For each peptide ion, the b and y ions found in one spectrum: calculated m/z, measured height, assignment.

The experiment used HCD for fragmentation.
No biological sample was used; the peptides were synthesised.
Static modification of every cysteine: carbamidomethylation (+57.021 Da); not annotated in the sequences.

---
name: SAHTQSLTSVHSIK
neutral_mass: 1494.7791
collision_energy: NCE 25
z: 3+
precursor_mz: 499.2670
productMz: [147.1128,159.0764,242.6475,260.1969,263.1244,292.1818,296.1353,306.6404,335.6978,347.2289,363.1825,386.2216,397.1830,413.7063,442.7636,457.2223,484.2878,486.2797,506.7565,525.2416,550.3090,575.2860,583.3562,600.8328,612.2736,618.8020,669.3622,670.3882,675.3441,704.8808,725.3577,771.4359,826.4053,884.5200,913.4374,971.5520,1012.5058]
rel_int: [15,8,7,3,1,7,18,12,20,15,9,50,7,27,6,1,37,6,1,10,4,10,20,24,62,13,22,77,7,1,18,100,5,4,4,5,1]
label: ["y1","b2","y4^2","y2","b5^2","y5^2","b3","b6^2","y6^2","y3","b7^2","y7^2","b4","b8^2","y8^2","b9^2","y4","y9^2","b10^2","b5","y10^2","b11^2","y5","y11^2","b6","b12^2","y12^2","y6","b13^2","y13^2","b7","y7","b8","y8","b9","y9","b10"]

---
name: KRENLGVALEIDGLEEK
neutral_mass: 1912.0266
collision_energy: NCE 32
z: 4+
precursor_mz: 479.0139
productMz: [147.1128,259.6447,276.1554,285.2033,288.1554,345.6689,349.7008,399.2350,402.2109,405.1980,434.7536,491.2956,518.2820,528.2889,555.8170,575.3035,612.3589,641.3729,669.8724,690.3304,698.3832,698.3944,797.4628,803.4146,868.4999,932.4571,981.5840,1110.6266]
rel_int: [13,1,23,1,1,4,6,24,5,20,65,39,11,4,58,66,2,7,1,100,10,10,17,23,25,3,5,4]
label: ["y1","y4^2","y2","b2","y5^2","y6^2","b6^2","b7^2","y7^2","y3","b8^2","b9^2","y4","b4","b10^2","y5","b11^2","b5","b12^2","y6","b13^2","b6","b7","y7","b8","y8","b9","b10"]

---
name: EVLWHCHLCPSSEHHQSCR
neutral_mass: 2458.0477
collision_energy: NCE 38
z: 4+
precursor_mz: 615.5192
productMz: [175.1190,229.1183,333.1739,335.1496,344.1532,412.6826,413.1892,422.1816,520.7200,550.2402,564.2360,612.7624,644.5984,687.2991,692.7777,749.3197,817.8492,818.3558,824.3580,825.3712,953.4006,1127.4647,1224.5175,1384.5481]
rel_int: [46,50,24,9,55,37,10,44,6,94,23,71,26,100,28,7,20,19,47,21,6,9,42,8]
label: ["y1","b2","b5^2","y2","y5^2","y6^2","b6^2","y3","y8^2","y4","y9^2","y10^2","y15^3","y5","y11^2","y12^2","y13^2","b13^2","y6","b6","y7","y9","y10","y11"]

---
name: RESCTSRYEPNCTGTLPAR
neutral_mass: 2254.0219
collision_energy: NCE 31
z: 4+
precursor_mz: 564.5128
productMz: [172.1080,175.1190,343.2088,439.2009,456.2929,514.2137,520.7325,557.3406,585.2538,614.3621,633.7802,690.8017,715.4097,770.8170,849.8516,875.4404]
rel_int: [8,10,55,8,17,9,3,17,100,59,11,80,21,12,7,3]
label: ["y3^2","y1","y3","b7^2","y4","b12^3","b8^2","y5","b9^2","y6","b10^2","b11^2","y7","b12^2","b14^2","y8"]